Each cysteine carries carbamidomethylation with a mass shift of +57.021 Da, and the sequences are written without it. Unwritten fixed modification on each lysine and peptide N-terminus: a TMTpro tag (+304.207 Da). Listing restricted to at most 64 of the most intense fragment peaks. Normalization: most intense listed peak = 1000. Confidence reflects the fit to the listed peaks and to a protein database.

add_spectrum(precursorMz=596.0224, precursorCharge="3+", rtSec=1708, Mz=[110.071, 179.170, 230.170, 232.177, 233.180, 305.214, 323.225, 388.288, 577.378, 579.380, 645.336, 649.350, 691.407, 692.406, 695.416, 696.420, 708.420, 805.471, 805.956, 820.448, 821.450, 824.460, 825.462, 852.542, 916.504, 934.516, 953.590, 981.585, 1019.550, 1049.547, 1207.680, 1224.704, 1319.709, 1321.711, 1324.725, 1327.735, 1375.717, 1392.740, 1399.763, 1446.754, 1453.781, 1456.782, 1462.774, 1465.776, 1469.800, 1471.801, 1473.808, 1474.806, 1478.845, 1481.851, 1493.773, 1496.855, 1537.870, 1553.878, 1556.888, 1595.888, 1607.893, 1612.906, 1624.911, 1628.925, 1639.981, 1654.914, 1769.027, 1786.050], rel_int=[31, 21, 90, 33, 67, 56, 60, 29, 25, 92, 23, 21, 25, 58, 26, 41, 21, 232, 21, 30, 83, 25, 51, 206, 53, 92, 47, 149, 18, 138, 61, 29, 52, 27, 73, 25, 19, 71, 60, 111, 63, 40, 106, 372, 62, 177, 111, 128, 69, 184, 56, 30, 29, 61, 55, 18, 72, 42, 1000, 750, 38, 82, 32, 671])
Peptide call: KDEPEKQ - very strong, 99%
Formula: C60[13C]21H135N13[15N]6O24
Precursor error: -0.0 ppm
Share of listed intensity explained: 28%
Bonds covered: 6 of 6
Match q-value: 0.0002
Protein match: Iron-sulfur cluster assembly enzyme ISCU (Iscu, F6T7V8)
Location: 161-167
Order not shown by the fragments: none
Labelled peaks: 305.214: whole tag, 579.380: y2, 708.420: y3, 805.471: y4, 852.542: b2, 916.504: y5-H2O, 934.516: y5, 953.590: a3, 981.585: b3, 1049.547: y6, 1207.680: b5, 1639.981: b6, 1786.050: parent

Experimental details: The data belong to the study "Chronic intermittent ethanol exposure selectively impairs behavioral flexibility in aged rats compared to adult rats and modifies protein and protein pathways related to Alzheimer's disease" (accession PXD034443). Origin (species): Rattus norvegicus. Sample conditions: material: hippocampus; time: aged (70 weeks old at start); tmt mix: ethanol gavage and water gavage rats; fraction: 1. Proteins were subjected to digestion with trypsin. Instrument: Q Exactive HF.